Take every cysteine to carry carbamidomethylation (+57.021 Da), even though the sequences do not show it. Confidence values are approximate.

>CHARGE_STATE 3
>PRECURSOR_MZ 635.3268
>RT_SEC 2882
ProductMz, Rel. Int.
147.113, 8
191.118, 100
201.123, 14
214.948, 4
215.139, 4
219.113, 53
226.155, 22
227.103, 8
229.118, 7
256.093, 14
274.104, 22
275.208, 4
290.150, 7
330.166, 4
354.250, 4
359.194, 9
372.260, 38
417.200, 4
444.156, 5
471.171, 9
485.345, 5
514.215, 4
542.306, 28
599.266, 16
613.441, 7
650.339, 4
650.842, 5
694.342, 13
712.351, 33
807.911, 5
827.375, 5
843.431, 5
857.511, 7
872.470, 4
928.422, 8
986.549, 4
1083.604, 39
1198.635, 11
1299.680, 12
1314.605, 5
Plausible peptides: {"AFASDITDPEEDKIPKK": "99%"}
Chemical formula: C84H134N20O30 | Matched intensity: 90% | Backbone bonds with an ion: 12 of 16 | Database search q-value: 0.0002 | Source protein: S-arrestin (Sag, P20443) | Protein's organism: Mus musculus | Observed mass: 1902.959 Da
Fragment annotation: 191.118: a2, 219.113: b2, 1083.604: y9, 372.260: y3, 712.351: internal PEEDKI, 542.306: y9++, 274.104: internal ASD, 226.155: internal PK, 599.266: internal PEEDK, 201.123: internal DI-CO, 256.093: internal ASD-H2O, 1299.680: y11, 1198.635: y10, 471.171: internal DPEE, 147.113: y1, 227.103: internal PE, 290.150: b3, 613.441: y5, 857.511: y7, 229.118: internal DI, 485.345: y4, 843.431: y15++, 650.842: y11++ isotope, 807.911: y14++, 275.208: y2, 330.166: internal DIT, 650.339: y11++, 986.549: y8, 354.250: y3-H2O, 417.200: internal SDIT, 215.139: internal IT

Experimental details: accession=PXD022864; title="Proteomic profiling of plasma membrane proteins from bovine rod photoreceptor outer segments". Species listed for the study: Bos taurus and Mus musculus. Digest: trypsin. Setup: Q Exactive HF, HCD.